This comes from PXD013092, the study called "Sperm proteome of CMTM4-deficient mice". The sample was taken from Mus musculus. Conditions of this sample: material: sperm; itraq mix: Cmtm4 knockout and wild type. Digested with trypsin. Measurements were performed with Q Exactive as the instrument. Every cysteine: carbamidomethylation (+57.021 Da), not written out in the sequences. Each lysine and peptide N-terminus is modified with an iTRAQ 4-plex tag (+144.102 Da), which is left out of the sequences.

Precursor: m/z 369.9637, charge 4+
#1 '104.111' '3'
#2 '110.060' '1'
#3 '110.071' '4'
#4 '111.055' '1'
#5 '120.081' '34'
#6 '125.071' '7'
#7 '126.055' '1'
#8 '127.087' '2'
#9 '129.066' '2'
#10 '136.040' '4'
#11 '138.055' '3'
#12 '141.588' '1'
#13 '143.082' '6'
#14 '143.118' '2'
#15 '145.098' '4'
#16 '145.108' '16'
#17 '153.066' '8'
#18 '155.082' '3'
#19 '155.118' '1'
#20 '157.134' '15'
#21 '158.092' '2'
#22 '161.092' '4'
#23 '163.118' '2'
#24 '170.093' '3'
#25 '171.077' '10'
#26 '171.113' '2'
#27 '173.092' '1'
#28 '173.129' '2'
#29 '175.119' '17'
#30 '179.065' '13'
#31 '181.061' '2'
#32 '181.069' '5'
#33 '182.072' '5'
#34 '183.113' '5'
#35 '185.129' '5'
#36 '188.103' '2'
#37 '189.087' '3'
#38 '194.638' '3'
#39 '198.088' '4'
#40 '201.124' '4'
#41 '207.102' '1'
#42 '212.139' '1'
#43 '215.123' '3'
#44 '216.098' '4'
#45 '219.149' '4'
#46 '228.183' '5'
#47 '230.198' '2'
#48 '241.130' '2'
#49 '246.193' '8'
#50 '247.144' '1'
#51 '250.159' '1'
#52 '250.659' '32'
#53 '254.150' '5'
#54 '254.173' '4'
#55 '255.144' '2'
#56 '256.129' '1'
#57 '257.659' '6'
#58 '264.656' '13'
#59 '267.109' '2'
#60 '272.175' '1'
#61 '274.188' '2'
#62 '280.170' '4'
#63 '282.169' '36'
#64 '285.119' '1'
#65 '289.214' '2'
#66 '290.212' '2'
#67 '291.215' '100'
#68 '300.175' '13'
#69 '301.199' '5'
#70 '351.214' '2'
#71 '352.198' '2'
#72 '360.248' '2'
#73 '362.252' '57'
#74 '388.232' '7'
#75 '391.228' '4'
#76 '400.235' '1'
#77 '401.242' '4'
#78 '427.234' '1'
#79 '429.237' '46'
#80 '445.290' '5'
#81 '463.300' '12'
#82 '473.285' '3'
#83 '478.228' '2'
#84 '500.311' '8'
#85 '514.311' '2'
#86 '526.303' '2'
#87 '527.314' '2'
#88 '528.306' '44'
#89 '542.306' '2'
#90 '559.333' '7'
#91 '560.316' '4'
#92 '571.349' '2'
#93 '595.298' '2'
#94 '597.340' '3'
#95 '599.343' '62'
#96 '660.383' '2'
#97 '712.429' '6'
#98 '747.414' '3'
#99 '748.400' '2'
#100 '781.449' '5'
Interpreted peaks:
H immonium 110.071
F immonium 120.081
b1^2 141.588
internal VA-CO 143.118
internal TA-CO 145.098
whole tag 145.108
internal TA-H2O 155.082
internal AL-CO 157.134
internal ST-CO 161.092
internal ST-H2O 171.077
internal VA 171.113
internal TA 173.092
internal LS-CO 173.129
internal LS-H2O 183.113
internal AL 185.129
internal TN-CO 188.103
internal ST 189.087
internal TN-H2O 198.088
internal LS 201.124
b2^2 215.123
internal TN 216.098
internal FV-CO 219.149
internal FV 247.144
a1 254.173
b3^2 264.656
y1-NH3 274.188
y4-H2O^2 280.170
b1 282.169
y1 291.215
b4^2 300.175
y2 362.252
b6-H2O^2 391.228
b6^2 400.235
a2 401.242
b2 429.237
y3-H2O 445.290
y3 463.300
a3 500.311
b3 528.306
y4-H2O 559.333
y4-NH3 560.316
a4 571.349
b4 599.343
y5-H2O 660.383
b5 712.429
y6-H2O 747.414
y6-NH3 748.400
b6-H2O 781.449
Best match: HFVALSTNTAK (almost certain, 99%)
Mass error: -5.6 ppm
Intensity explained: 74%
Measured neutral mass: 1475.826 Da
Residues the ladder does not order: T7-N8